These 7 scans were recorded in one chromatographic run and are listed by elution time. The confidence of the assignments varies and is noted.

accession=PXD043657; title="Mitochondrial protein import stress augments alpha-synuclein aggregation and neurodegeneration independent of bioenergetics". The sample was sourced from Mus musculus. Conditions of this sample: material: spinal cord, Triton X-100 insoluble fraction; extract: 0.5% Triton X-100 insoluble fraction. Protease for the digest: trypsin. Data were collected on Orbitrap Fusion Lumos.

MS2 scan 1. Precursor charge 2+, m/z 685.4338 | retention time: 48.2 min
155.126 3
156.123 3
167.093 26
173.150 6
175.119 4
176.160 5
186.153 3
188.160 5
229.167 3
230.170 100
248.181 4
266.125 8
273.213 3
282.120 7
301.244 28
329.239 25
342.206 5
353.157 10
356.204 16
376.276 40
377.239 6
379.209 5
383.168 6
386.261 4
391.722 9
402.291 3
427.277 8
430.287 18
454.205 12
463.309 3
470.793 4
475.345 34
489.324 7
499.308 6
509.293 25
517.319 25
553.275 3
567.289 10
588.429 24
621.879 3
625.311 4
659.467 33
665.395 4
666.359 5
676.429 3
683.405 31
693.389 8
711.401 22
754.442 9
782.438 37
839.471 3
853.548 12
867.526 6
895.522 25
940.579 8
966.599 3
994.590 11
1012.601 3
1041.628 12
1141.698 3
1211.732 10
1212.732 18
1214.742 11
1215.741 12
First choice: [TMT6plex]-VTSH[Carbamidomethyl]AIVK[TMT6plex]
Match probability: 90%
Explained intensity: 76% | Source protein: Neurofilament medium polypeptide (Nefm, P08553) | Position in protein: 835-842 | Species: Mus musculus | Neutral mass: 1368.853 Da | Order taken from the database: none
Ion assignments: y1 at 376.276, y2 at 475.345, y3 at 588.429, y4 at 659.467, y5 at 853.548, y5++ at 427.277, y6 at 940.579, y6++ at 470.793, y7 at 1041.628, b1 at 329.239, b2 at 430.287, b3 at 517.319, b4 at 711.401, b4++ at 356.204, b5 at 782.438, b5++ at 391.722, b6 at 895.522, b7 at 994.590, b3-H2O at 499.308, b4-H2O at 693.389, a1 at 301.244, a2 at 402.291, a3 at 489.324, a4 at 683.405, a5 at 754.442, a6 at 867.526, a7 at 966.599, prec-H2O++ at 676.429, int. H[Carbamidomethyl]A at 266.125, int. SH[Carbamidomethyl] at 282.120, int. SH[Carbamidomethyl]A at 353.157, int. H[Carbamidomethyl]AI at 379.209, int. TSH[Carbamidomethyl] at 383.168, int. TSH[Carbamidomethyl]A at 454.205, cleaved tag at 230.170

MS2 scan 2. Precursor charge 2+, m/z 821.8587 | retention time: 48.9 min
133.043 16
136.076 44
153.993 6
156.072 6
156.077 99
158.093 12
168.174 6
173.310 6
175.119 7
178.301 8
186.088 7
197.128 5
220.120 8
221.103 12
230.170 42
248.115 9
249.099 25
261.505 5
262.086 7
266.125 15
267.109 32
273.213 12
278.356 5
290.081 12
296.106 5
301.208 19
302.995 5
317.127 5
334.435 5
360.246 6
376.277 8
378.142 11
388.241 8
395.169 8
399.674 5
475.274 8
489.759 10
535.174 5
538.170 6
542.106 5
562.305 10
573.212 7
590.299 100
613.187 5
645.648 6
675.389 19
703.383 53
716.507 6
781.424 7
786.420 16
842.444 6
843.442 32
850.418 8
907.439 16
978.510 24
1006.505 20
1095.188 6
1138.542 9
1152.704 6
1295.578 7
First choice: [TMT6plex]-ASSDLM[Oxidation]GYC[Carbamidomethyl]EQH
Match probability: 99%
Explained intensity: 69% | Source protein: Guanine nucleotide-binding protein G(I)/G(S)/G(O) subunit gamma-7 (Gng7, Q61016) | Position in protein: 31-42 | Species: Mus musculus | Neutral mass: 1641.703 Da | Order taken from the database: C9-Q11
Ion assignments: y1 at 156.077, y4 at 573.212, b1 at 301.208, b2 at 388.241, b3 at 475.274, b4 at 590.299, b5 at 703.383, b6 at 850.418, b7 at 907.439, y2-H2O at 266.125, y2-NH3 at 267.109, y3-H2O at 395.169, b6-CH4SO at 786.420, b7-CH4SO at 843.442, b8-CH4SO at 1006.505, b10-CH4SO at 1295.578, a1 at 273.213, a2 at 360.246, a4 at 562.305, a5 at 675.389, int. C[Carbamidomethyl]E-CO at 262.086, int. C[Carbamidomethyl]E at 290.081, C(cam) immonium at 133.043, Y immonium at 136.076, cleaved tag at 230.170

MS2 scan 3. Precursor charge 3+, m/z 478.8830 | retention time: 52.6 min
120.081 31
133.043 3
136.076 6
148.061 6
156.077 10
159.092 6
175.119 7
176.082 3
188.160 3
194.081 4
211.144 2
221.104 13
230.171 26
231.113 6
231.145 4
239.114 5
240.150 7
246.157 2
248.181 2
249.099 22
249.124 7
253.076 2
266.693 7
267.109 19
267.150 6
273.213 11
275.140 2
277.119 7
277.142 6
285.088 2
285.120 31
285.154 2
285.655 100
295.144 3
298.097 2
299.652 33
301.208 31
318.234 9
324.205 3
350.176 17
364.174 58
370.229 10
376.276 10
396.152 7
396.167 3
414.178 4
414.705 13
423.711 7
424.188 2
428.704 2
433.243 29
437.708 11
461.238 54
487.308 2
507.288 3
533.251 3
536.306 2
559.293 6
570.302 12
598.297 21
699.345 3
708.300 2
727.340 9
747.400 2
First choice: [TMT6plex]-AC[Carbamidomethyl]HEFFEHE
Match probability: 99%
Explained intensity: 58% | Source protein: Protein S100-B (S100b, P50114) | Position in protein: 84-92 | Species: Mus musculus | Neutral mass: 1433.627 Da | Order taken from the database: F6-E7
Ion assignments: y1 at 148.061, y2 at 285.120, y5 at 708.300, b1 at 301.208, b2 at 461.238, b3 at 598.297, b3++ at 299.652, b4 at 727.340, b4++ at 364.174, b5++ at 437.708, y2-H2O at 267.109, y3-H2O at 396.152, b5-H2O++ at 428.704, a1 at 273.213, a2 at 433.243, a3 at 570.302, a4 at 699.345, int. EF-CO at 249.124, int. FF-CO at 267.150, int. EF at 277.119, int. FF at 295.144, int. C[Carbamidomethyl]H at 298.097, int. HEF-H2O at 396.167, int. HEF at 414.178, int. EFF at 424.188, F immonium at 120.081, C(cam) immonium at 133.043, cleaved tag at 230.171

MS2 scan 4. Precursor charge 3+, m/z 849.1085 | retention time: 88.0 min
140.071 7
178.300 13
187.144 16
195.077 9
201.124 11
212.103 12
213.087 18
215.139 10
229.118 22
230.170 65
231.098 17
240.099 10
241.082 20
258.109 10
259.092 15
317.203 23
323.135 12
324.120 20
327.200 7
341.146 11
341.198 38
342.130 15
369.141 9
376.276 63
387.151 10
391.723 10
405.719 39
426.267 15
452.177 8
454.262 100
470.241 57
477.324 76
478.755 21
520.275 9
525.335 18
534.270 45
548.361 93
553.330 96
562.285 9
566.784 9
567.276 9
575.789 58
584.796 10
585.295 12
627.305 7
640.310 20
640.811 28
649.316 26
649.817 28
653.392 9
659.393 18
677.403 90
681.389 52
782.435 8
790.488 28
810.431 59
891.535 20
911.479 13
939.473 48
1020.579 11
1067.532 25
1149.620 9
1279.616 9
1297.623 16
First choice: [TMT6plex]-SHVQEEQTEVEETIEATK[TMT6plex]
Match probability: 99%
Explained intensity: 89% | Source protein: Neurofilament light polypeptide (Nefl, P08551) | Position in protein: 446-463 | Species: Mus musculus | Neutral mass: 2544.304 Da | Order taken from the database: none
Ion assignments: y1 at 376.276, y2 at 477.324, y3 at 548.361, y4 at 677.403, y5 at 790.488, y6 at 891.535, y7 at 1020.579, y8 at 1149.620, b1 at 317.203, b2 at 454.262, b3 at 553.330, b4 at 681.389, b4++ at 341.198, b5 at 810.431, b5++ at 405.719, b6 at 939.473, b6++ at 470.241, b7 at 1067.532, b7++ at 534.270, b8++ at 584.796, b9 at 1297.623, b9++ at 649.316, y4-H2O at 659.393, b8-H2O++ at 575.789, b9-H2O at 1279.616, b9-H2O++ at 640.310, a2 at 426.267, a3 at 525.335, a4 at 653.392, a5 at 782.435, a6 at 911.479, int. TI-CO at 187.144, int. EV-CO at 201.124, int. TE-H2O at 213.087, int. TI at 215.139, int. EV at 229.118, int. TE at 231.098, int. QE-H2O at 240.099, int. EE-H2O at 241.082, int. QE at 258.109, int. EE at 259.092, int. QEE-H2O at 369.141, int. QEE at 387.151, cleaved tag at 230.170, b8++ isotope at 585.295, b9-H2O++ isotope at 640.811, b9++ isotope at 649.817

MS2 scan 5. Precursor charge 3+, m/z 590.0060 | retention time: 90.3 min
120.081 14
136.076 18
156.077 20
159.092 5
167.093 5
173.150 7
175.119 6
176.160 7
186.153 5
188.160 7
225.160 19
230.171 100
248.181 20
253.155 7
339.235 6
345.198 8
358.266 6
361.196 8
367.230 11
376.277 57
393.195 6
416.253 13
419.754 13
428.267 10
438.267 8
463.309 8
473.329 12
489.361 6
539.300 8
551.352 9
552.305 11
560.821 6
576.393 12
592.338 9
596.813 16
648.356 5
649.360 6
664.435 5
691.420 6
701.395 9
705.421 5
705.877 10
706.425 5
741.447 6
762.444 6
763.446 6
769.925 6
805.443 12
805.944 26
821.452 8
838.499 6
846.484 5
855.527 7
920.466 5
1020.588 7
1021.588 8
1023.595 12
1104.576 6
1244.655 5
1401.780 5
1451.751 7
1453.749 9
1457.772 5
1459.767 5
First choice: no confident match
Neutral mass: 1766.996 Da

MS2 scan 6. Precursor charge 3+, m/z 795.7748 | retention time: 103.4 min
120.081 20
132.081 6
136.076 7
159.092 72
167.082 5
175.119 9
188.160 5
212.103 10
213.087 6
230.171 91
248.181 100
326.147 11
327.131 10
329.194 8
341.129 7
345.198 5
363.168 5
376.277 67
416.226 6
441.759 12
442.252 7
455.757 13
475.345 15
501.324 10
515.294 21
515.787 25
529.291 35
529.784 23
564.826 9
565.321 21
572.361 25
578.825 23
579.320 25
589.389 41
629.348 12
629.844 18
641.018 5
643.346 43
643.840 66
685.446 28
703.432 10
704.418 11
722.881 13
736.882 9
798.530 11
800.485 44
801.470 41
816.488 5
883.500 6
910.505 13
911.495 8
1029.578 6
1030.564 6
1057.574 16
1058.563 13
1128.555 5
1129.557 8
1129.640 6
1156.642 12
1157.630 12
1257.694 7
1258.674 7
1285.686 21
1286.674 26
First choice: [TMT6plex]-ALSALLPC[Carbamidomethyl]TVSGNEVNISPGR isolated at M+1
Match probability: 85%
Explained intensity: 16% | Neutral mass: 2384.303 Da (M+1 peak) | Order taken from the database: A1-S3, P7-V10, S11-I17, P19-G20
Ion assignments: y1 at 175.119, y3 at 329.194, y4 at 416.226, y11 at 1129.557, b3 at 501.324, b4 at 572.361, b5 at 685.446, b6 at 798.530, cleaved tag at 230.171

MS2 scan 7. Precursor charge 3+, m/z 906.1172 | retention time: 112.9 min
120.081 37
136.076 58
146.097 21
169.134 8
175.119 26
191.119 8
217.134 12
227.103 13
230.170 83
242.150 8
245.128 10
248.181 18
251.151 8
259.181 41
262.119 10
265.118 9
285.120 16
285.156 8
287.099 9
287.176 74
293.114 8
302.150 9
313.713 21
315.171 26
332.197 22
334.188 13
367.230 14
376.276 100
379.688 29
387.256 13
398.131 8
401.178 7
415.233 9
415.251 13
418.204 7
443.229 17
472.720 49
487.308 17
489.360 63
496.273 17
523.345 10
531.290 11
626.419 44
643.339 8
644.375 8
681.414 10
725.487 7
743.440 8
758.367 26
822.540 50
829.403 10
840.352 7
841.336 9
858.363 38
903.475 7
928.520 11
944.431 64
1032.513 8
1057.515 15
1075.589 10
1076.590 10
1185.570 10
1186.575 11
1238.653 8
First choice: [TMT6plex]-HEFDADLQYEYFNAVLINER isolated at M+1
Match probability: 99%
Explained intensity: 41% | Source protein: Voltage-dependent calcium channel subunit alpha-2/delta-3 (Cacna2d3, Q9Z1L5) | Position in protein: 120-139 | Species: Mus musculus | Neutral mass: 2715.330 Da (M+1 peak) | Order taken from the database: Y9-E10, N13-A14, N18-E19
Ion assignments: y1 at 175.119, y3 at 418.204, y4 at 531.290, y5 at 644.375, y6 at 743.440, y8 at 928.520, y9 at 1075.589, y10 at 1238.653, b1 at 367.230, b2 at 496.273, b3 at 643.339, b4 at 758.367, b4++ at 379.688, b5 at 829.403, b6 at 944.431, b6++ at 472.720, b7 at 1057.515, b8 at 1185.570, y3-NH3 at 401.178, int. NAV at 285.156, F immonium at 120.081, Y immonium at 136.076, cleaved tag at 230.170, y9 isotope at 1076.590, b8 isotope at 1186.575